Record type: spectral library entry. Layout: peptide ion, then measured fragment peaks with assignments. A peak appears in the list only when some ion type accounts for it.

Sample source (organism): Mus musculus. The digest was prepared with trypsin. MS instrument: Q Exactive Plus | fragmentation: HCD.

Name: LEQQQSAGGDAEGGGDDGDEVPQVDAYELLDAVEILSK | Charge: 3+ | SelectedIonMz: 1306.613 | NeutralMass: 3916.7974
m/e | Abund | label
--- | --- | ---
325.188 | 461 | VPQ internal
347.229 | 350 | y(3)
368.158 | 102 | EQQ-H2O internal
371.194 | 100 | b(3)
385.185 | 87 | QQQ internal
386.167 | 54 | EQQ internal
415.186 | 57 | DAVE internal
440.215 | 386 | PQVD internal
460.315 | 192 | y(4)
499.253 | 106 | b(4)
511.252 | 206 | PQVDA internal
589.357 | 342 | y(5)
627.309 | 135 | b(5)
674.315 | 146 | PQVDAY internal
688.424 | 143 | y(6)
714.349 | 54 | b(6)
759.466 | 176 | y(7)
768.368 | 69 | b(7)-NH3
785.377 | 145 | b(7)
874.495 | 286 | y(8)
899.415 | 68 | b(9)
943.496 | 67 | y(17)-NH3²⁺
952.004 | 458 | y(17)²⁺
987.574 | 205 | y(9)
996.433 | 55 | b(10)-H2O
1085.486 | 74 | b(11)
1100.666 | 212 | y(10)
1196.513 | 92 | b(12)-H2O
1214.538 | 182 | b(12)
1229.692 | 304 | y(11)
1315.638 | 58 | y(25)-NH3²⁺
1392.759 | 311 | y(12)
1463.799 | 145 | y(13)
1578.827 | 414 | y(14)
1677.904 | 249 | y(15)
1885.024 | 53 | y(17)-H2O
1903.013 | 999 | y(17)
1997.797 | 154 | b(21)-H2O
2015.830 | 286 | b(21)
P(correct): 0.99

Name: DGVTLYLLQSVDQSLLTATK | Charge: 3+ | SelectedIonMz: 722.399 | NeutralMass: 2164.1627
m/e | Abund | label
--- | --- | ---
159.113 | 254 | SV-CO internal
173.056 | 255 | b(2)
173.092 | 125 | TA internal
187.108 | 116 | SV internal
187.144 | 198 | TL-CO internal
197.129 | 124 | TL-H2O internal
199.181 | 177 | LL-CO internal
201.124 | 826 | VT internal
215.140 | 327 | TL internal
227.176 | 137 | LL internal
242.150 | 329 | LQ internal
244.093 | 199 | DQ internal
244.130 | 301 | a(3)
248.161 | 295 | y(2)
249.160 | 329 | LY-CO internal
272.125 | 547 | b(3)
277.155 | 444 | LY internal
286.175 | 121 | LTA internal
319.198 | 277 | y(3)
355.161 | 381 | b(4)-H2O
373.172 | 363 | b(4)
378.204 | 436 | TLY internal
390.238 | 202 | LYL internal
420.246 | 527 | y(4)
468.246 | 264 | b(5)-H2O
491.285 | 135 | TLYL internal
533.334 | 505 | y(5)
636.849 | 208 | y(12)-H2O²⁺
646.415 | 234 | y(6)
649.322 | 207 | b(6)
733.448 | 480 | y(7)
762.409 | 222 | b(7)
844.476 | 111 | y(8)-NH3
861.501 | 299 | y(8)
976.533 | 999 | y(9)
1075.599 | 188 | y(10)
1162.630 | 551 | y(11)
1273.669 | 180 | y(12)-NH3
1290.684 | 216 | y(12)
1403.772 | 133 | y(13)
P(correct): 0.99

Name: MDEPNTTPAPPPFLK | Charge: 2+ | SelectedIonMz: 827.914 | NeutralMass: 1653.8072
m/e | Abund | label
--- | --- | ---
120.081 | 594 | Imm-F
129.103 | 296 | y(1)-H2O
130.087 | 118 | y(1)-NH3
147.113 | 284 | y(1)
219.080 | 116 | a(2)
247.077 | 189 | b(2)
313.152 | 194 | PNT internal
414.199 | 121 | PNTT internal
504.319 | 139 | y(4)
601.378 | 166 | y(5)
640.363 | 128 | y(12)²⁺
698.426 | 999 | y(6)
866.515 | 721 | y(8)
967.570 | 183 | y(9)
1279.706 | 428 | y(12)
1391.739 | 113 | y(13)-NH3
1408.762 | 155 | y(13)
P(correct): 0.99

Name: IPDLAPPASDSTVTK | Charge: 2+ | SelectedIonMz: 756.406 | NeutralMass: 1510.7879
m/e | Abund | label
--- | --- | ---
129.103 | 215 | y(1)-H2O
130.087 | 92 | y(1)-NH3
147.113 | 188 | y(1)
183.150 | 80 | a(2)
326.172 | 400 | b(3)
397.209 | 419 | PDLA internal
411.263 | 70 | a(4)
439.259 | 76 | b(4)
482.298 | 160 | a(5)
501.762 | 204 | y(10)²⁺
510.295 | 216 | b(5)
535.309 | 76 | y(5)
699.857 | 72 | y(14)²⁺
905.458 | 107 | y(9)
984.500 | 60 | y(10)-H2O
1002.513 | 999 | y(10)
1073.546 | 121 | y(11)
1301.658 | 64 | y(13)
P(correct): 0.99

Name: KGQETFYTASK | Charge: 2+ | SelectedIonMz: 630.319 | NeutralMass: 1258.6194
m/e | Abund | label
--- | --- | ---
101.072 | 52 | Imm-Q
101.108 | 87 | a(1)
102.056 | 34 | Imm-E
129.103 | 999 | y(1)-H2O
130.087 | 133 | y(1)-NH3
136.076 | 77 | Imm-Y
147.113 | 328 | y(1)
159.077 | 218 | AS internal
186.123 | 45 | b(2)
216.135 | 116 | y(2)-H2O
231.097 | 41 | ET internal
234.145 | 367 | y(2)
258.109 | 170 | QE internal
297.155 | 66 | b(3)-NH3
305.182 | 169 | y(3)
314.182 | 37 | b(3)
406.230 | 140 | y(4)
443.221 | 41 | b(4)
544.283 | 44 | b(5)
569.294 | 97 | y(5)
621.315 | 49 | precursor-H2O²⁺
621.805 | 121 | precursor-NH3²⁺
691.341 | 76 | b(6)
716.350 | 123 | y(6)
817.399 | 137 | y(7)
854.400 | 70 | b(7)
928.445 | 56 | y(8)-H2O
946.451 | 85 | y(8)
955.446 | 34 | b(8)
1008.471 | 55 | b(9)-H2O
1026.487 | 67 | b(9)
1095.499 | 52 | b(10)-H2O
1113.526 | 70 | b(10)
1131.526 | 230 | y(10)
P(correct): 0.99